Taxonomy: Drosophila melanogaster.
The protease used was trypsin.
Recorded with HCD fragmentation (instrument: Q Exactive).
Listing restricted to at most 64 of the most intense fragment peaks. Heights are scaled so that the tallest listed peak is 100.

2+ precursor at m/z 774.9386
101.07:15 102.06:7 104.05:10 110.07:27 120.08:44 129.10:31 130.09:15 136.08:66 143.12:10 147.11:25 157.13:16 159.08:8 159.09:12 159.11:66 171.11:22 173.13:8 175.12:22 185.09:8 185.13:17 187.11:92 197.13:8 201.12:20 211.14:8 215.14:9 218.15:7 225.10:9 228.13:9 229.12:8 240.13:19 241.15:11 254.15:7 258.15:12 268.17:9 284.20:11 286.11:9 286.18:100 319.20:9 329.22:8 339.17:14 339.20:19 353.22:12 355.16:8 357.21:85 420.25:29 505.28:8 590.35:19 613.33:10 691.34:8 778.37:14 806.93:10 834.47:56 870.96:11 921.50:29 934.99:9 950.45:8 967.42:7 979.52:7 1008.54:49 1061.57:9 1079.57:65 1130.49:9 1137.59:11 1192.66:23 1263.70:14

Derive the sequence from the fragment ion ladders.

Taking the precursor at m/z 774.9386 with its charge of 2+, we get a neutral mass of 1547.863 Da.

We read the y series from the C-terminus, starting from water plus a proton (19.018):
y1 147.11: +128.09 = K
y2 218.15: +71.04 = A
y4 420.25: +202.10 = possibly T + T
y6 590.35: +170.10 = a gap (could be A + V, or G + L/I, in either order)
y8 834.47: +244.12 = a gap (could be F + P, or L/I + M, in either order)
y9 921.50: +87.03 = S
y10 1008.54: +87.04 = S
y11 1079.57: +71.03 = A
y12 1192.66: +113.09 = L/I
y13 1263.70: +71.04 = A
Gap between the last y ion and the whole peptide (MH+): 285.17 = a gap that this step does not resolve

b-ion series, N-terminus onward, starting at 1.007 (a proton):
b2 187.11: +186.10 = a gap (could be S + V, in either order)
b3 286.18: +99.07 = V
b4 357.21: +71.03 = A

These singly charged ions give only part of the sequence: [186.10]VALASS[244.12][170.10][202.10]AK. Read L as L or I.

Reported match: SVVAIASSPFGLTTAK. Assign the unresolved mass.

186.10 Da is SV, whose residues add up to 186.100.
244.12 Da is PF, whose residues add up to 244.121.
170.10 Da is GL, whose residues add up to 170.106.
202.10 Da is TT, whose residues add up to 202.095.
Calculated mass 1547.856 Da; observed 1547.863 Da.

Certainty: 0.99
Explained peaks:
mz,ion
147.11,y1
218.15,y2
420.25,y4
590.35,y6
834.47,y8
921.50,y9
1008.54,y10
1079.57,y11
1192.66,y12
1263.70,y13
187.11,b2
286.18,b3
357.21,b4
129.10,y1-H2O
130.09,y1-NH3
201.12,y2-NH3
1061.57,y11-H2O
268.17,b3-H2O
339.20,b4-H2O
159.11,a2
329.22,a4
143.12,internal VA-CO
157.13,internal AI-CO
159.08,internal AS
171.11,internal VA
185.09,internal SP
185.13,internal AI
197.13,internal LT-H2O
215.14,internal LT
284.20,internal VAI
120.08,Imm-F